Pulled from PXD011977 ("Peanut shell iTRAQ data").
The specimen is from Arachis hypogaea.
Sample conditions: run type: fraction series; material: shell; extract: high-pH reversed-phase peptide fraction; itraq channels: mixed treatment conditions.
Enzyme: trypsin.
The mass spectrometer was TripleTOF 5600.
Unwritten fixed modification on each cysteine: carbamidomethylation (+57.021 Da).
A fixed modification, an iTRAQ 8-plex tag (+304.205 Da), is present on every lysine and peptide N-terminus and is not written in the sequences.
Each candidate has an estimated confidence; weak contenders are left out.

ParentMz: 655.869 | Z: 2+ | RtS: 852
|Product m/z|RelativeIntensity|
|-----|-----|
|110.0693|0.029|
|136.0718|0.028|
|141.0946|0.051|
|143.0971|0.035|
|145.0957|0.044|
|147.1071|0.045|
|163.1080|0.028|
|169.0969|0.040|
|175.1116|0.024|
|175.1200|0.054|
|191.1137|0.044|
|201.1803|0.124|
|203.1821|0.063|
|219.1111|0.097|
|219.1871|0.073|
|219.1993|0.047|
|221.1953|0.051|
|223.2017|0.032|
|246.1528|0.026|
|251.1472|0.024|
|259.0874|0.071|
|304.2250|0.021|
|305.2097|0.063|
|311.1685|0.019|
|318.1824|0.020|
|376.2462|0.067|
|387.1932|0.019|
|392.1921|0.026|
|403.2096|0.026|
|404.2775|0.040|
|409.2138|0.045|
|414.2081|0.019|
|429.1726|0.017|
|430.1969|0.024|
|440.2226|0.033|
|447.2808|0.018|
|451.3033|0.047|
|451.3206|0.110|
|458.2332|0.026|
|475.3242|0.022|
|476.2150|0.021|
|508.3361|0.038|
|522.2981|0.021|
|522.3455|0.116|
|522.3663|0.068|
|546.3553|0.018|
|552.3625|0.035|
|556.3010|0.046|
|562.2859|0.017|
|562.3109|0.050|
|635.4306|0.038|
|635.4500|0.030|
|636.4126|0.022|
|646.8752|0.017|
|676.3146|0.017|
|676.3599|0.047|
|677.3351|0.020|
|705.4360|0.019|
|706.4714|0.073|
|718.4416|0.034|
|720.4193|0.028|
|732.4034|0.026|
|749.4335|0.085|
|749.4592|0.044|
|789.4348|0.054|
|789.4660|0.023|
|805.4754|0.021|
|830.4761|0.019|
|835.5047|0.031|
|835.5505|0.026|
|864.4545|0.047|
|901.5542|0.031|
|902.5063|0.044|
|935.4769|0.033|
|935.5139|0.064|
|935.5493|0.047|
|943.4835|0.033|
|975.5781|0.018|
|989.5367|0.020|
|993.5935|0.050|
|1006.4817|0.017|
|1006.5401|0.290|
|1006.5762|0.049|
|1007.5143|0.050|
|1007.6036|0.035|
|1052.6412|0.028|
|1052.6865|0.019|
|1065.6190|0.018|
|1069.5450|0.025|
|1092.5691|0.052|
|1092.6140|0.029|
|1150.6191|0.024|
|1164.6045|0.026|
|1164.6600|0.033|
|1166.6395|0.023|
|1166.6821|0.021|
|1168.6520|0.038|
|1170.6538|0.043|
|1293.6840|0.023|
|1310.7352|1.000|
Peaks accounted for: 749.4335 is y6, 376.2462 is b1, 305.2097 is intact tag, 789.4348 is b5, 175.1200 is y1, 562.3109 is b3, 676.3599 is b4, 864.4545 is y7, 409.2138 is y3, 902.5063 is b6, 935.4769 is y8, 136.0718 is imm Y, 392.1921 is y3-NH3, 246.1528 is y2, 732.4034 is y6-NH3, 522.2981 is y4, 447.2808 is b2, 646.8752 is precursor-H2O++
Candidate: AADNLIYAR (0.90)
Elemental formula: C51[13C]7H95N16[15N]O17
Matched intensity: 15%
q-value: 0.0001
From protein: GS catalytic domain-containing protein (Ahy_A02g005534, A0A445E722)
Residues: 595-603
Neutral mass: 1309.723 Da
Residues the ladder does not order: none